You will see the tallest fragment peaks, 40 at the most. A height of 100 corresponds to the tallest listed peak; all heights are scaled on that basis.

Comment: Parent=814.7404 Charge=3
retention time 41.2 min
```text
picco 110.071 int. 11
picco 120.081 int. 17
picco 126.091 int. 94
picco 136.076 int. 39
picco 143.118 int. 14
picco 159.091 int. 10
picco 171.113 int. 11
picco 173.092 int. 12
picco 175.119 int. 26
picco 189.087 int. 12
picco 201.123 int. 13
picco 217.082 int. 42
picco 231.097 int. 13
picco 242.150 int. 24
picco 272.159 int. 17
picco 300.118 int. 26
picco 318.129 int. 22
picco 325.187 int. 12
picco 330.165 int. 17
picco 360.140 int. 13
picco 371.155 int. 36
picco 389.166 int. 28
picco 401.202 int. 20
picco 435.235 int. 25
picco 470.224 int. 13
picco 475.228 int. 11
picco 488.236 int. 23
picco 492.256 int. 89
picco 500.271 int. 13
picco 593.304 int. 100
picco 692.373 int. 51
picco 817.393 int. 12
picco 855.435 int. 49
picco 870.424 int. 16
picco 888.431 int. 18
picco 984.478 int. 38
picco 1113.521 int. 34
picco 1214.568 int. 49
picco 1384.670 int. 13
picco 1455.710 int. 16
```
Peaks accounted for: Imm-K(ac)-17 126.091 | Imm-Y 136.076 | Imm-K(ac) 143.118 | internal AV 171.113 | internal TA 173.092 | y1 175.119 | a2 189.087 | internal VT 201.123 | b2 217.082 | internal TE 231.097 | internal AK[Acetyl] 242.150 | internal K[Acetyl]T 272.159 | b3-18 300.118 | b3 318.129 | internal SEL 330.165 | internal TEE 360.140 | b4-18 371.155 | b4 389.166 | internal K[Acetyl]TE 401.202 | y3 435.235 | b5-18 470.224 | y4-17 475.228 | b5 488.236 | y4 492.256 | y5 593.304 | y6 692.373 | b8 817.393 | y7 855.435 | b9-18 870.424 | b9 888.431 | y8 984.478 | y9 1113.521 | y10 1214.568 | y11 1384.670 | y12 1455.710
Possible peptides:
#1 TDTAVSELAVAK[Acetyl]TEEYVTGPYR: near certain, 99%
PTMs: acetylation on K12; Chemical formula: C107H168N26O39; Calculated monoisotopic mass: 2441.1962 Da; Error: +1.3 ppm; Explained intensity: 94%; Species: Streptomyces coelicolor; Observed mass: 2441.199 Da; Order not shown by the fragments: T1-D2, S6-L8, P20-Y21

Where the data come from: The origin of the sample is Streptomyces coelicolor. Sample details: strain: M145; material: mycelium cells; medium: TSB with 50 mM glucose; time: log phase, 2 days. Digestion was done with trypsin. These are HCD spectra acquired on Q Exactive HF-X.